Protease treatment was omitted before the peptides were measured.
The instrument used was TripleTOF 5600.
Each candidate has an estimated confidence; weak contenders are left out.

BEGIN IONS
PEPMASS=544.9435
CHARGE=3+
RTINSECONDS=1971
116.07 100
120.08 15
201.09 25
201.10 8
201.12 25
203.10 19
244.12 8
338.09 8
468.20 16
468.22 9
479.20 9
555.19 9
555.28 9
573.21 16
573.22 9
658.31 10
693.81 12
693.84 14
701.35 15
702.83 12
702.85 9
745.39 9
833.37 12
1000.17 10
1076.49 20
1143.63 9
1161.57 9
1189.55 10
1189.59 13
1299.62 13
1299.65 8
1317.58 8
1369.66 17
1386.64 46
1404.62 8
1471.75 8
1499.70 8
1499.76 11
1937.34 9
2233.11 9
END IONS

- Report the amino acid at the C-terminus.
  Proline [P].

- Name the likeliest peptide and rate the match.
  AEEQDLFKDIQSLP - confident

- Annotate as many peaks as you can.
  y1 (116.07) | b2 (201.09) | b5 (573.22) | b7 (833.37) | b9 (1076.49) | b10 (1189.59) | b12++ (702.83) | b11-H2O (1299.62) | b12-H2O (1386.64) | b12-H2O++ (693.84) | b13-H2O (1499.76) | imm F (120.08)

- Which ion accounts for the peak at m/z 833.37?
  The ion b7 gives the peak at m/z 833.37; it corresponds to the first 7 residues (AEEQDLF), charge 1+.

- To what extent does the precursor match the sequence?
  Referenced to the computed m/z of 544.9420, the error is +2.7 ppm.

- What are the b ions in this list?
  b2, b5, b7, b9, b10 and b12.

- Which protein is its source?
  EH domain-containing protein 1 (EHD1, Q9H4M9), residues 273 to 286.